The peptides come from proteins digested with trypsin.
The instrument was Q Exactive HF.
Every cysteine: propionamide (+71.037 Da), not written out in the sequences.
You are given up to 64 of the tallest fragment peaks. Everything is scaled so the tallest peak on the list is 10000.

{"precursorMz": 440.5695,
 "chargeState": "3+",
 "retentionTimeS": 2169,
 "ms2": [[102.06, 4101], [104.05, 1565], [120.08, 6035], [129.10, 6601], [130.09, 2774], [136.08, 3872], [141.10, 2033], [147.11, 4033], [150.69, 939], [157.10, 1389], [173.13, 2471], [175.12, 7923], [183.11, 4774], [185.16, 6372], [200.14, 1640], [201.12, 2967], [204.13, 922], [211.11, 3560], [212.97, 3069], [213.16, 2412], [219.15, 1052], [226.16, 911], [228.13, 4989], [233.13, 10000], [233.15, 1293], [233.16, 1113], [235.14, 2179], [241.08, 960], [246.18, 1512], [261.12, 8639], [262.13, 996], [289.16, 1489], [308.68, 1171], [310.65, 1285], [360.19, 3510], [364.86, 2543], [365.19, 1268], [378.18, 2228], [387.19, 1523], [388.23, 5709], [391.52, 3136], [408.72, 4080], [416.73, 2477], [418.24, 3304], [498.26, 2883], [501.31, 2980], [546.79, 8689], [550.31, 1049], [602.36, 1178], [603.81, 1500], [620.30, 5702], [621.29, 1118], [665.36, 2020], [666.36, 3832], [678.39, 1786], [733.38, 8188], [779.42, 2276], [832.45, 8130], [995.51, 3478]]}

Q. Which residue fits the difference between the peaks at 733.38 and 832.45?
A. Taking the difference yields 99.07, in agreement with valine (V), residue mass 99.07.

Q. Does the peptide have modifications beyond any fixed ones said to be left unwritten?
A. No, none.

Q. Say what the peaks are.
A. y1 175.12, y3 418.24, y5 620.30, y5^2+ 310.65, y6 733.38, y7 832.45, y7^2+ 416.73, y8 995.51, y8^2+ 498.26, y9^2+ 546.79, y9^3+ 364.86, y10^2+ 603.81, b2 228.13, b2-NH3 211.11, a2 200.14, PYV internal 360.19, Y immonium 136.08

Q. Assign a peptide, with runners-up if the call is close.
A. INPYVLSDKDR
How sure: confident
Next best: nothing close